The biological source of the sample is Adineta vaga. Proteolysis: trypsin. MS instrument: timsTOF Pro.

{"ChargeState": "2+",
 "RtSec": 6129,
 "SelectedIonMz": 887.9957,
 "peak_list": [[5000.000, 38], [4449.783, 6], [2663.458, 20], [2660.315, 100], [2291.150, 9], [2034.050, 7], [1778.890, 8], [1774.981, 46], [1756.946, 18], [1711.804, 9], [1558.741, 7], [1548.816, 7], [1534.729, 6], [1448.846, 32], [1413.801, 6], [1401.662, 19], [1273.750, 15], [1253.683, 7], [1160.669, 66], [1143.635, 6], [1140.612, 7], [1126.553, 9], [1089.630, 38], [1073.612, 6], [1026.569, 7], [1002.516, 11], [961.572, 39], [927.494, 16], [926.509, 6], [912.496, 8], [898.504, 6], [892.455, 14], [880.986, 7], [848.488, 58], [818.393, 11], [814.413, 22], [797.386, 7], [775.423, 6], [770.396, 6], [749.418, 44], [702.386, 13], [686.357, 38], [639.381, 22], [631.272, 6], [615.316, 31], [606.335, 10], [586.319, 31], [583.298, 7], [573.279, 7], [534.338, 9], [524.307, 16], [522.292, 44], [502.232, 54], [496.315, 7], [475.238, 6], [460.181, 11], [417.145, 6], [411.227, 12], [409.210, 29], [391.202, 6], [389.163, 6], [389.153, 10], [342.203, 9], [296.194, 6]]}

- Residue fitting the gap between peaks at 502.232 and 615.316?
  Gap 113.084: leucine or isoleucine (L/I), residue mass 113.084.

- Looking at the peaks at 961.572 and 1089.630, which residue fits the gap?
  The observed gap, 128.058, agrees with the residue mass of glutamine (Q), 128.059.

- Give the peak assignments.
  409.21 -> y3 +FDK, 522.29 -> y4 +I, 749.42 -> y6 +NI, 848.49 -> y7 +V, 961.57 -> y8 +L, 1089.63 -> y9 +Q, 1160.67 -> y10 +A, 1273.75 -> y11 +I, 1548.82 -> y13 +DC[Carbamidomethyl], 342.20 -> b3 +LLD, 502.23 -> b4 +C[Carbamidomethyl], 615.32 -> b5 +I, 686.36 -> b6 +A, 814.41 -> b7 +Q, 927.49 -> b8 +L, 1026.57 -> b9 +V, 1140.61 -> b10 +N, 1253.68 -> b11 +I, 391.20 -> y3-H2O, 1143.64 -> y10-NH3, 797.39 -> b7-NH3, 1774.98 -> parent

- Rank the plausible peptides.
  LLDC[Carbamidomethyl]IAQLVNIIFDK
Probability: 99%

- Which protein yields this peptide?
  Pre-rRNA-processing protein Ipi1 N-terminal domain-containing protein (EDS130_LOCUS27751, A0A814ZVS5, Adineta ricciae), residues 241 to 255; number of other genes with the same peptide: 1.

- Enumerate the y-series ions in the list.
  y3, y4, y6, y7, y8, y9, y10, y11 and y13.